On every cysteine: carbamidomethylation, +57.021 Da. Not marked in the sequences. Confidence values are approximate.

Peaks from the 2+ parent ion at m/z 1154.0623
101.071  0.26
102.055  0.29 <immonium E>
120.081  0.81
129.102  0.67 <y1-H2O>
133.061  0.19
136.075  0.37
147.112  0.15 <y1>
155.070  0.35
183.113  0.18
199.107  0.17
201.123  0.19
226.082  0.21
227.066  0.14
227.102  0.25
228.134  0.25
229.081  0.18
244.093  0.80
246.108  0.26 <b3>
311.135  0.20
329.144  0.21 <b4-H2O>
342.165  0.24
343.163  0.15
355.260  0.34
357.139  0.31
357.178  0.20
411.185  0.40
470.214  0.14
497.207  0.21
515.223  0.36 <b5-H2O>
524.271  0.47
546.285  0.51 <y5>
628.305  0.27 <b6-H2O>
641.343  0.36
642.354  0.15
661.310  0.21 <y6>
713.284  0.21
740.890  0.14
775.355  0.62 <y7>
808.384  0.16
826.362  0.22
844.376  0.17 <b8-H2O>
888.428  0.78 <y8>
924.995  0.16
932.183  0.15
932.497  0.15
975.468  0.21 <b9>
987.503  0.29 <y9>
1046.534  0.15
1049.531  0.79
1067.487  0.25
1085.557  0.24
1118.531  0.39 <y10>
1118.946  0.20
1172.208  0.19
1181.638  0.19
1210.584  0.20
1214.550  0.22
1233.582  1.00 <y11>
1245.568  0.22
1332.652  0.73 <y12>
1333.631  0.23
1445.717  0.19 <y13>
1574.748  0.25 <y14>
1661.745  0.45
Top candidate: SGTTWLSEIVDMVLNDGNVEK (0.99)
Modifications: none
Error: +0.0 ppm
Share of listed intensity explained: 39%
Backbone bonds with an ion: 12 of 20
Source protein: Sulfotransferase 1B1 (Sult1b1, Q9QWG7)
Location: 49-69
Species: Mus musculus
Neutral mass: 2306.110 Da
Order not fixed by the main ion series: S1-T3, T4-S7, G17-E20

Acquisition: The biological material was derived from Mus musculus. No digest: the peptides were measured without adding a protease. Measurements were performed with Q Exactive as the instrument.